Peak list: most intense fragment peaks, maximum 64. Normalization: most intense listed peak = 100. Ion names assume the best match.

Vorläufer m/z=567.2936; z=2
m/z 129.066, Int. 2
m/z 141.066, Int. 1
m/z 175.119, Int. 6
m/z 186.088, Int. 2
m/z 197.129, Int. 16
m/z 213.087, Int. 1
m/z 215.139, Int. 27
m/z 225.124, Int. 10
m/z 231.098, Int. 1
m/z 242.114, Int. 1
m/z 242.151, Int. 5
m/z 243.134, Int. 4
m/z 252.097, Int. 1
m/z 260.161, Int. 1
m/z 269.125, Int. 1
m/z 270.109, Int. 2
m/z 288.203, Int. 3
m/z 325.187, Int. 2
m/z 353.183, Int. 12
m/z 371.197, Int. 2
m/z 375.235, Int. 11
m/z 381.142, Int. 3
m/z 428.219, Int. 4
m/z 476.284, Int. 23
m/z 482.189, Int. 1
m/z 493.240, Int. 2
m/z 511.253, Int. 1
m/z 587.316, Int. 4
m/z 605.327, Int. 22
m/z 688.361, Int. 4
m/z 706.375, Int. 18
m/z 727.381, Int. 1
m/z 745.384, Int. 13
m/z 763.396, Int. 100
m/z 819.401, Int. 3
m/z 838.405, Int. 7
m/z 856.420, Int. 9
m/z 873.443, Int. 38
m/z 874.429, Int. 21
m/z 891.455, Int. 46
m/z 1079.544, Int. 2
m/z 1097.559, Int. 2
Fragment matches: y7 = 763.396, y8 = 891.455, y8-H2O = 873.443, a2 = 215.139, y4 = 476.284, y5 = 605.327, y8-NH3 = 874.429, y6 = 706.375, y7-H2O = 745.384, b3-H2O = 353.183, y3 = 375.235, b2-H2O = 225.124, y1 = 175.119, int(LQ) = 242.151, b4 = 428.219, b2 = 243.134, y5-H2O = 587.316, y6-H2O = 688.361, y2 = 288.203, int(QG) = 186.088, b3 = 371.197, b5-H2O = 511.253, int(TE-H2O) = 213.087, int(TE) = 231.098
Interpretation: ELQGTETSLR, 99%
Backbone bonds with an ion: 8 of 9 | Measured neutral mass: 1132.573 Da

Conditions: Species in the dataset: Spodoptera frugiperda and Trichoplusia ni. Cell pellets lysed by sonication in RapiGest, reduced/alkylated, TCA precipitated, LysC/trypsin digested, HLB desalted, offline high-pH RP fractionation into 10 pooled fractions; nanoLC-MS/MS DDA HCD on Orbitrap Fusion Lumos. Recorded for this sample: strain: High Five; material: cells; extract: tryptic peptides, high pH reversed-phase prefractionated; method: MaxQuant Andromeda peak list, HCD FTMS. Digestion: trypsin. These are deconvoluted peaks, so an ion of higher charge, the precursor included, can appear at its 1+ m/z.